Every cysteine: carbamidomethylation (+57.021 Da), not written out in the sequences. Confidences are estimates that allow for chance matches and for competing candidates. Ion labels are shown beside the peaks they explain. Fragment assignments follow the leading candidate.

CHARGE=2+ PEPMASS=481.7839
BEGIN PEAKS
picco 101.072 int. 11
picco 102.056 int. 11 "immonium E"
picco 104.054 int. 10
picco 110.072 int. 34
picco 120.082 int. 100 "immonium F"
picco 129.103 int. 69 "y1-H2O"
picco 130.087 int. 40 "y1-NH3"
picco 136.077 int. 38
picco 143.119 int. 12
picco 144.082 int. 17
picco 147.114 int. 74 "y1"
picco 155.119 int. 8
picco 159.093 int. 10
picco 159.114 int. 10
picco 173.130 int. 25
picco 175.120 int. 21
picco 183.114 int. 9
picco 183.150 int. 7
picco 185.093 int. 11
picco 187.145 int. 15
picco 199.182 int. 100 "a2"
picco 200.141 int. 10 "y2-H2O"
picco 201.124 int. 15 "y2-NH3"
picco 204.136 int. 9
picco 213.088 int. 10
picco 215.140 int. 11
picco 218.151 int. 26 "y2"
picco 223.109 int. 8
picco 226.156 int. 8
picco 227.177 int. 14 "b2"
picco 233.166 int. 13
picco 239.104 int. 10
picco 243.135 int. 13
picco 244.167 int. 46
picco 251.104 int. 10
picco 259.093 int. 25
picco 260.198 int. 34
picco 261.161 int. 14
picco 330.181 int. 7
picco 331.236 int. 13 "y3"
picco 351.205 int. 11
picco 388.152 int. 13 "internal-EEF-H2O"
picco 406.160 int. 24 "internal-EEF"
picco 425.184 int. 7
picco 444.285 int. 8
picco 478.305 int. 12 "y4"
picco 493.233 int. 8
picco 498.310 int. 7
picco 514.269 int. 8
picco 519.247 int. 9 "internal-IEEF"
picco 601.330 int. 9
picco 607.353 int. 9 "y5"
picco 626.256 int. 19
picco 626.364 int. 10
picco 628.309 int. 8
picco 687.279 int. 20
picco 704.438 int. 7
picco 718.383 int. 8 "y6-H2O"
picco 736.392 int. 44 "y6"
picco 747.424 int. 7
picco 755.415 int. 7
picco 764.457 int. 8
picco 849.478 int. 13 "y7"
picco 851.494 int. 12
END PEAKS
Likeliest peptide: LIEEFLAK (prob. 0.99)
Calculated monoisotopic mass: 961.5484 Da
Precursor mass error: +5.0 ppm
Intensity explained: 50%
Backbone bonds with an ion: 7 of 7
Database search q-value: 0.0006
Protein: Trafficking protein particle complex subunit BET3 (CAALFM_C202870WA, A0A1D8PGS6)
Protein's organism: Candida albicans
Order taken from the database: none

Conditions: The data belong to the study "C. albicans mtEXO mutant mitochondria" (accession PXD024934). Taxonomy: Candida albicans. The study examines how loss of the main mitochondrial RNA-degrading complex (mtEXO) changes the mitochondrial proteome of Candida albicans. Proteins from mitochondria isolated from mutant and control strains were compared by LC-MS/MS. Conditions of this sample: material: isolated mitochondria; extract: FASP trypsin digest. The proteins had been digested by trypsin. How were the spectra acquired? On LTQ Orbitrap Elite, using HCD.